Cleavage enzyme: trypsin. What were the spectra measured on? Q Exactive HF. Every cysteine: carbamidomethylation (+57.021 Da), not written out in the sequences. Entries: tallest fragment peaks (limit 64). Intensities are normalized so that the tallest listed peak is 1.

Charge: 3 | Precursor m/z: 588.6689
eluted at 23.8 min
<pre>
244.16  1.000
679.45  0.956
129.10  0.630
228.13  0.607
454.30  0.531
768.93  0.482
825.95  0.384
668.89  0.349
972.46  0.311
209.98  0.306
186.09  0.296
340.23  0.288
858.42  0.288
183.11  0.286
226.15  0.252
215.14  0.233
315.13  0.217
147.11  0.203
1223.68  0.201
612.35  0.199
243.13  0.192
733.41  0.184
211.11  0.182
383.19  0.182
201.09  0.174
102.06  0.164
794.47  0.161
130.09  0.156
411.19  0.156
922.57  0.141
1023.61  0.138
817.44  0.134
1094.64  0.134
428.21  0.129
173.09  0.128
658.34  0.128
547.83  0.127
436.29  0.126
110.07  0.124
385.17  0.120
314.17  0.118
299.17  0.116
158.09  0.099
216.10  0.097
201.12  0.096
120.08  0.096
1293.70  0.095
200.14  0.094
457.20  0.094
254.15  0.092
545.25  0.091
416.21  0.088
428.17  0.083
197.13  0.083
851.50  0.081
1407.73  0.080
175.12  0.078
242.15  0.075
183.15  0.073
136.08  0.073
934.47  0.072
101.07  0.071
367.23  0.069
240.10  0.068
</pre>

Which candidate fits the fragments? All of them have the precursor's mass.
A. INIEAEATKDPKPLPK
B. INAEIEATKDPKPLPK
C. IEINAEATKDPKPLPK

Answer: B

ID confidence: 99%
Ion assignments:
Imm-E 102.06
y1-H2O 129.10
y1-NH3 130.09
y1 147.11
int NA-CO 158.09
int AT 173.09
int NA 186.09
a2 200.14
int AE 201.09
b2-NH3 211.11
int EI-CO 215.14
y2-H2O 226.15
b2 228.13
int EI 243.13
y2 244.16
b3 299.17
int AEI 314.17
int NAE 315.13
y6²⁺ 340.23
b4-NH3 411.19
int ATKD 416.21
b4 428.21
y4-H2O 436.29
y4 454.30
y10²⁺ 547.83
y11²⁺ 612.35
y12²⁺ 668.89
y6 679.45
y13²⁺ 733.41
y14²⁺ 768.93
y7 794.47
y15-NH3²⁺ 817.44
y15²⁺ 825.95
y8 922.57
y9 1023.61
y10 1094.64
y11 1223.68
b13 1407.73